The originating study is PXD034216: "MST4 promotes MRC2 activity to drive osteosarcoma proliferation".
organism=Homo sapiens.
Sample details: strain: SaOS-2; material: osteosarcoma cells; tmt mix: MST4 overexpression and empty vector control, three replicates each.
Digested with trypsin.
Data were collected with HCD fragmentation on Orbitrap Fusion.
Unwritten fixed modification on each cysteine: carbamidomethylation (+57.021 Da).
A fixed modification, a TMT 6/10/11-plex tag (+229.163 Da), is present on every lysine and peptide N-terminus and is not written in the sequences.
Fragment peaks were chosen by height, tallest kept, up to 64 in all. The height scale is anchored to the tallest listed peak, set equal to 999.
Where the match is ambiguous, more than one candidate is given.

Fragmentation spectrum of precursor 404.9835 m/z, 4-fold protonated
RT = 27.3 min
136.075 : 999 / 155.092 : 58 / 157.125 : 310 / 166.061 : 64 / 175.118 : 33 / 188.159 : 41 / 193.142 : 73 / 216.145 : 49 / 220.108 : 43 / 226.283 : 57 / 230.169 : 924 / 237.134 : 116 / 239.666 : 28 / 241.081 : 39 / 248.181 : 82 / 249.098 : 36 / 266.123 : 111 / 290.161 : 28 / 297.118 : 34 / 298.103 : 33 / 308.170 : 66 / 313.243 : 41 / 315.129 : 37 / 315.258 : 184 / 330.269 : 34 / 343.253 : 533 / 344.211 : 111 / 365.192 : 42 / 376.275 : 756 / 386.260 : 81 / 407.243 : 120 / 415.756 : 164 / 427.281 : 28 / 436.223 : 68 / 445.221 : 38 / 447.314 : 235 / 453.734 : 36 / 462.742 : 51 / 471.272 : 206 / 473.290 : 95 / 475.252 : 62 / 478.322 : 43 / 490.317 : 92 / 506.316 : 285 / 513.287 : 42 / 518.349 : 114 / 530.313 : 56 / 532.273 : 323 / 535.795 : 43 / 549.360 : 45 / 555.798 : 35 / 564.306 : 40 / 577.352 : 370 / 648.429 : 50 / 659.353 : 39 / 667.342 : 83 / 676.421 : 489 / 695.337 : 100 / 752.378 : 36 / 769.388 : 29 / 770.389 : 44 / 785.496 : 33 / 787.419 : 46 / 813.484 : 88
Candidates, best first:
  LYAVHQEGNK 0.99
Modified residues: only the fixed ones
Calculated monoisotopic mass: 1615.9088 Da
Intensity explained: 69%
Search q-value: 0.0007
Measured neutral mass: 1615.905 Da
Order taken from the database: none
Assignments: Y immonium 136.075; cleaved tag 230.169; int VH 237.134; int HQ 266.123; int QEG-H2O 297.118; int AVH 308.170; int QEG 315.129; a1+ 315.258; b1+ 343.253; int VHQ 365.192; y1+ 376.275; b5++ 407.243; y6-NH3++ 462.742; b6++ 471.272; y2-NH3+ 473.290; a2+ 478.322; y2+ 490.317; b2+ 506.316; y3-NH3+ 530.313; b7++ 535.795; a3+ 549.360; b8++ 564.306; b3+ 577.352; a4+ 648.429; y4-NH3+ 659.353; b4+ 676.421; y5-NH3+ 787.419; b5+ 813.484